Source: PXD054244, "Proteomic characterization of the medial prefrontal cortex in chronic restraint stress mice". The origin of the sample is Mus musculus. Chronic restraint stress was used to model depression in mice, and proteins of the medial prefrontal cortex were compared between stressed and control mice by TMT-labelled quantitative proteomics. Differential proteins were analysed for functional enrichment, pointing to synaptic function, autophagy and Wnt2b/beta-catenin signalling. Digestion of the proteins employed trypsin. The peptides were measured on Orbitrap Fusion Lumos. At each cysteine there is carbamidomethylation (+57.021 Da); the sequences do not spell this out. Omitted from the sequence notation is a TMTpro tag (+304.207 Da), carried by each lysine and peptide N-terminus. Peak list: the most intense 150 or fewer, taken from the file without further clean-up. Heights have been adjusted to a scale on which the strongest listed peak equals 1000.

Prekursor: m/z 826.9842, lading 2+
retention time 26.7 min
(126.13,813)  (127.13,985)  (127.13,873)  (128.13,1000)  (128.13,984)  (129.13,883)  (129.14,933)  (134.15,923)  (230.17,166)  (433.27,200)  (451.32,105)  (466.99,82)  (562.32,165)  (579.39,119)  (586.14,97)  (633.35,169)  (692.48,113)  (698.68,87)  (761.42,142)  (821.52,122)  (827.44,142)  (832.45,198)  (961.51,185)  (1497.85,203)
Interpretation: QEAQAELQK - almost certain
Modified residues: only the fixed ones | Monoisotopic mass: 1651.9390 Da | Intensity explained: 92% | Bond coverage: 8 of 8 | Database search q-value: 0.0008 | Neutral mass: 1651.954 Da
Fragment annotation: reporter at 126.13, reporter at 127.13, reporter at 127.13, reporter at 128.13, reporter at 128.13, reporter at 129.13, reporter at 129.14, reporter at 134.15, b1 at 433.27, y1 at 451.32, b2 at 562.32, y2 at 579.39, b3 at 633.35, y3 at 692.48, b4 at 761.42, y4 at 821.52, b5 at 832.45, b6 at 961.51